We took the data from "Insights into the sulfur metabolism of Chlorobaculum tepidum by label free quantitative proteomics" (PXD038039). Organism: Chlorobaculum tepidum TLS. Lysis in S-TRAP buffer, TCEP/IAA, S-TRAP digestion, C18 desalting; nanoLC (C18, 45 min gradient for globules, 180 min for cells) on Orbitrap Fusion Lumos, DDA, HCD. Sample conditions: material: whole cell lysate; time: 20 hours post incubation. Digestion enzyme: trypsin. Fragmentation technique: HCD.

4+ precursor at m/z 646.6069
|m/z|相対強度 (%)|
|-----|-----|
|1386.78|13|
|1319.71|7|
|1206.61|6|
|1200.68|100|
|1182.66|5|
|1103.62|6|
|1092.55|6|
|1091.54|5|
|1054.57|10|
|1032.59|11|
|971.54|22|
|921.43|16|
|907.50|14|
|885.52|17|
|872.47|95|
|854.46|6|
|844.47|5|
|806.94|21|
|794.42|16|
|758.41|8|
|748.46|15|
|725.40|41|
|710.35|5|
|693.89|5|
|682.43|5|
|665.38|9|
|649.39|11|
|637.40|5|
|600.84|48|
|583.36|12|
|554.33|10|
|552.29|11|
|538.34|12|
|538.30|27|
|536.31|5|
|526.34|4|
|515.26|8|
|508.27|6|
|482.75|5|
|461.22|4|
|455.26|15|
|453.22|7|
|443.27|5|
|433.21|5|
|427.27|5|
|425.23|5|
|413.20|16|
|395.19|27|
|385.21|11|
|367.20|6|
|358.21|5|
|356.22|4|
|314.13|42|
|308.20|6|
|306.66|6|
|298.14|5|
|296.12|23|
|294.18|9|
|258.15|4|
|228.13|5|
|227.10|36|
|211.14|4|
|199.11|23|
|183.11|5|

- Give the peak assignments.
  - y2, 294.18
- y4, 536.31
- y5, 649.39
- y6, 748.46
- y7, 885.52
- y7 2+, 443.27
- y8, 1032.59
- y9, 1103.62
- y10, 1200.68
- y10 2+, 600.84
- y12, 1386.78
- y12 2+, 693.89
- y13 2+, 758.41
- y14 2+, 806.94
- y14 3+, 538.30
- b5, 515.26
- b6 2+, 306.66
- b7, 725.40
- b8, 872.47
- b9, 971.54
- y10-H2O, 1182.66
- b8-H2O, 854.46
- a8, 844.47
- int. PE-CO, 199.11
- int. PL, 211.14
- int. PE, 227.10
- int. PES-H2O, 296.12
- int. PPL, 308.20
- int. PES, 314.13
- int. LEL, 356.22
- int. PLF, 358.21
- int. VPES, 413.20
- int. PAFH, 453.22
- int. PPLF, 455.26
- int. PAFHV, 552.29
- int. PPLFV, 554.33
- int. PAFHVL, 665.38

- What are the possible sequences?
  1) ASMKPPLFVPESVPAFHVLELFK (99%)

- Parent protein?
  CBS domain protein (CT2000, Q8KAZ8), residues 286 to 308.

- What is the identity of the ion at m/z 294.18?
  The annotation at m/z 294.18 is y2, which stands for the last 2 residues (FK), charge 1+.